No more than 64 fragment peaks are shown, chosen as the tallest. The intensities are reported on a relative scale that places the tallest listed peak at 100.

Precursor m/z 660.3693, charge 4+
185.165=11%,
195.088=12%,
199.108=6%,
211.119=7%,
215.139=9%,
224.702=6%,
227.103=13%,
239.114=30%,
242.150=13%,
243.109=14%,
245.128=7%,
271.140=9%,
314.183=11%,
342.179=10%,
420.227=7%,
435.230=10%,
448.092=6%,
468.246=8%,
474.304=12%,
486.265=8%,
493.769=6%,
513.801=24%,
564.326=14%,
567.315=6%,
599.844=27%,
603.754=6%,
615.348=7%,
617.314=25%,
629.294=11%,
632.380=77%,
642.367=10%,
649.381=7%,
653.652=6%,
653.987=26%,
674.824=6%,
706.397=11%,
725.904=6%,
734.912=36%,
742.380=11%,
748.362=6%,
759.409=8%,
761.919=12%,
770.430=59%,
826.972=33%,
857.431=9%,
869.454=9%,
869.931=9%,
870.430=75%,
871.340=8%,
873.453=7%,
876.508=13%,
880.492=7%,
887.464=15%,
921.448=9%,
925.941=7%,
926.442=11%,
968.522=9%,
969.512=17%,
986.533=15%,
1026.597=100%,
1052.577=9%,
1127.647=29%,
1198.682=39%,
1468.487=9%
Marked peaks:
| m/z | ion |
|---|---|
| 199.11 | internal TP |
| 227.10 | internal PE |
| 242.15 | internal LQ |
| 243.11 | internal AGN |
| 271.14 | internal GNV |
| 342.18 | internal AGNV |
| 420.23 | b3 |
| 435.23 | b7-H2O^2 |
| 468.25 | internal PELQ |
| 493.77 | b8^2 |
| 513.80 | y9^2 |
| 564.33 | y10^2 |
| 567.32 | internal PELQV |
| 599.84 | y11^2 |
| 629.29 | b5-NH3 |
| 649.38 | y12^2 |
| 706.40 | y13^2 |
| 725.90 | y14-H2O^2 |
| 734.91 | y14^2 |
| 742.38 | b6-NH3 |
| 759.41 | b6 |
| 761.92 | y15-NH3^2 |
| 770.43 | y15^2 |
| 826.97 | y16^2 |
| 869.45 | b7-H2O |
| 870.43 | b7-NH3 |
| 876.51 | y17^2 |
| 887.46 | b7 |
| 968.52 | b8-H2O |
| 969.51 | b8-NH3 |
| 986.53 | b8 |
| 1026.60 | y9 |
| 1127.65 | y10 |
| 1198.68 | y11 |
Top hit: QKYPELQVIAGNVATPEAVRDLVK (prob. 0.90)
Modified residues: none | Matched intensity: 65% | Bond coverage: 11 of 23 | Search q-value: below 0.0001 | Protein match: Inosine-5'-monophosphate dehydrogenase (guaB, Q8KCW4) | Position in protein: 269-292 | Neutral mass: 2637.448 Da

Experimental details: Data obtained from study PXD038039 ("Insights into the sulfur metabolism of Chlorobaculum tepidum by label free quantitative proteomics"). The sample derives from Chlorobaculum tepidum TLS. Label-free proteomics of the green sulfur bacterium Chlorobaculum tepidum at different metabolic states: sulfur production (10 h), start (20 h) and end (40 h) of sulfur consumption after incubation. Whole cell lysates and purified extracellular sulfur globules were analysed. Proteins were proteolysed with trypsin. Fragmentation: HCD.